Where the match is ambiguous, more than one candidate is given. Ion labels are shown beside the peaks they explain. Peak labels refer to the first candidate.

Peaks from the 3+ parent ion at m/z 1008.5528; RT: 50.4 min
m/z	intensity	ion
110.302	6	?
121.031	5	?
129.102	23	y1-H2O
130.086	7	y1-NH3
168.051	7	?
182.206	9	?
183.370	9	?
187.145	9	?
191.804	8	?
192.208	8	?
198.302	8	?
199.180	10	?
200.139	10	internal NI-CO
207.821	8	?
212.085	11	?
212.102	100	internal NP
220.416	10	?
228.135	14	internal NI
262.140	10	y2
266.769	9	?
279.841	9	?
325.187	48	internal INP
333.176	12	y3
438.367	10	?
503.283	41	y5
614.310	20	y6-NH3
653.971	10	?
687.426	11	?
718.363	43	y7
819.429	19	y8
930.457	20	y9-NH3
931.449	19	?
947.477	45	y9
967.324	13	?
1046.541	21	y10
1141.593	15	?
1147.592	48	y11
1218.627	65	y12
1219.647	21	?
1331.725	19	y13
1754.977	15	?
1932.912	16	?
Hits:
#1 ALKEENIQTLLINPNIATVQTSQGLADK at M+1 (prob. 0.55)
#2 ALKEEN(deam)IQTLLINPNIATVQTSQGLADK (prob. 0.15)
#3 ALKEENIQ(deam)TLLINPNIATVQTSQGLADK (prob. 0.15)
Protein: Multifunctional protein CAD (CAD, P27708)
Location: 422-449
Species: Homo sapiens
Neutral mass: 3022.637 Da (M+1 peak)

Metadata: Organism(s): Homo sapiens. Digest: trypsin. Fragmentation technique: HCD.